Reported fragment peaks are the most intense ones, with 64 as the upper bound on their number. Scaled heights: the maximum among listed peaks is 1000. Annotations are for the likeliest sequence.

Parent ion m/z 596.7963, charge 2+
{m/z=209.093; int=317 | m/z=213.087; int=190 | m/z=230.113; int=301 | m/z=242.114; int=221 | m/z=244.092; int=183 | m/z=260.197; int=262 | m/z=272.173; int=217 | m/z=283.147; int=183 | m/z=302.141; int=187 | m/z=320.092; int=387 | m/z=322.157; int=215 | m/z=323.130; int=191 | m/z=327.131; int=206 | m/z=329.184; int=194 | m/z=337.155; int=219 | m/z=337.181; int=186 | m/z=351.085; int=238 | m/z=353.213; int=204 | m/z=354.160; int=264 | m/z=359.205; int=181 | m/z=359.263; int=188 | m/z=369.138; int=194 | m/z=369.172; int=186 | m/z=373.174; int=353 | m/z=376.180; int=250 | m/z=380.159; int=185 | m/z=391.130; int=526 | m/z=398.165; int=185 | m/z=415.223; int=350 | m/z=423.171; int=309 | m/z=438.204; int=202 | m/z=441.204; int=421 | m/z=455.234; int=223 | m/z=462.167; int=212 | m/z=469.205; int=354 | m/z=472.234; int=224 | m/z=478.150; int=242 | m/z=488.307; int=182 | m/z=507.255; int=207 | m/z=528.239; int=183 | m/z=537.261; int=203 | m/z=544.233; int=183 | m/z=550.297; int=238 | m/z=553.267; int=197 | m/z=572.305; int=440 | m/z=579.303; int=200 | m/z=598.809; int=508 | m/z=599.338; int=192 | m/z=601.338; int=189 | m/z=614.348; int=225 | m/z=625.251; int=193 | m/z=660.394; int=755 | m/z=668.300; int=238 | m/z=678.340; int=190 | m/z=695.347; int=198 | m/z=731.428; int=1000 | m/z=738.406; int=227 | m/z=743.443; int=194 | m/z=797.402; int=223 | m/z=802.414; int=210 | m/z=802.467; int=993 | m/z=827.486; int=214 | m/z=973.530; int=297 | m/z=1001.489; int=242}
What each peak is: 244.092 b3, 260.197 y2, 320.092 int GDM[+15.9949], 327.131 b4-CH4SO, 359.263 y3, 373.174 int AATE, 391.130 b4, 398.165 b5-CH4SO, 462.167 b5, 469.205 b6-CH4SO, 488.307 y4, 660.394 y6, 731.428 y7, 802.467 y8
Plausible peptides:
#1 AGDM[+15.9949]AAATEVLK (confidence 0.99)
Mods: oxidation on M4; Elemental formula: C49H85N13O19S; Theoretical neutral mass: 1191.5805 Da; Precursor mass error: -2.1 ppm; Matched intensity: 33%; Bond coverage: 7 of 11; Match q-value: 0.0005; Stretches of unproven order: A1-D3, A7-T8, L11-K12

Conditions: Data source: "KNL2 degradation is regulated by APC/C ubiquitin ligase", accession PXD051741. organism=Arabidopsis thaliana. Sample conditions: extract: IgG bead affinity purification, in-gel tryptic digest. Cleaved with trypsin. The instrument was maXis.